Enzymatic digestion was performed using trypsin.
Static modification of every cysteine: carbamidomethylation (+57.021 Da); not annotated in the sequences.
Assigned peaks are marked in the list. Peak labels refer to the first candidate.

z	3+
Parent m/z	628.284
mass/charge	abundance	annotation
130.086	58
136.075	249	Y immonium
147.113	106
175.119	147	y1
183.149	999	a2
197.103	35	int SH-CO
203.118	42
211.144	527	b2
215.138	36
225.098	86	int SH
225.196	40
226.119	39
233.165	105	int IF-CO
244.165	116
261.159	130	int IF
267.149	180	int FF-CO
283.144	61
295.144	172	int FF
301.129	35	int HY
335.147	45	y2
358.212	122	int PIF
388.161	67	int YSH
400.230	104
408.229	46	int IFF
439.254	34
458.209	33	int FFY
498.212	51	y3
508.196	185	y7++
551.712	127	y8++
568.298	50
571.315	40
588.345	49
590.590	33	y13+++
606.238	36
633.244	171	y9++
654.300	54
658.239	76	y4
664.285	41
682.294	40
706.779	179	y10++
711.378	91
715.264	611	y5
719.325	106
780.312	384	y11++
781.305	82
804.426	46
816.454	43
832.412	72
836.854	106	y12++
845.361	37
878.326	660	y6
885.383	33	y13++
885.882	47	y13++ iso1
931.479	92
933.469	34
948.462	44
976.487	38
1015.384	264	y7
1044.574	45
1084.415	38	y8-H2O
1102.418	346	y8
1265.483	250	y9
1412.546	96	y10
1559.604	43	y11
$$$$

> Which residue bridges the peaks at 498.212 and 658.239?
Observed 160.027, residue mass 160.031, matched to cysteine (C) with carbamidomethylation.

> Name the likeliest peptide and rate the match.
IPIFFYSHYGCYCR
Estimated confidence: almost certain, 99%